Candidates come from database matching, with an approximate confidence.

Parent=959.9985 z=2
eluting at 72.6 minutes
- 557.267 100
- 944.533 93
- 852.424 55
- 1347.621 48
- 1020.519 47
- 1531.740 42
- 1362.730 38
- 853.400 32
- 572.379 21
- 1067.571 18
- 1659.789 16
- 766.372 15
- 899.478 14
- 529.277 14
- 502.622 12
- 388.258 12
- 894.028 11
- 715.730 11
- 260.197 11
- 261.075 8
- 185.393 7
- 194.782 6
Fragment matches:
- y2, 260.197
- y3, 388.258
- y5, 572.379
- y8, 899.478
- y10, 1067.571
- y13, 1362.730
- b5, 557.267
- b8, 852.424
- b10, 1020.519
- b13, 1347.621
- b15, 1531.740
- b15 2+, 766.372
- b16, 1659.789
- a5, 529.277
Proposed sequence: REEAAPPTPAPDDLAQLK, probability 90%
Mods: none | Calculated monoisotopic mass: 1917.9796 Da | Precursor error: +1.5 ppm | Matched intensity: 71% | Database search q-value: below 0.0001 | Order taken from the database: R1-A5, P6-T8, P9-A10, P11-D13, L14-A15, L17-K18

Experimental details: The sample derives from Mus musculus. Sample conditions: strain: 4T1; tumor type: breast cancer; extract: membrane-enriched fraction. The digestion used trypsin. Fragmentation was carried out by HCD, with Q Exactive as the instrument.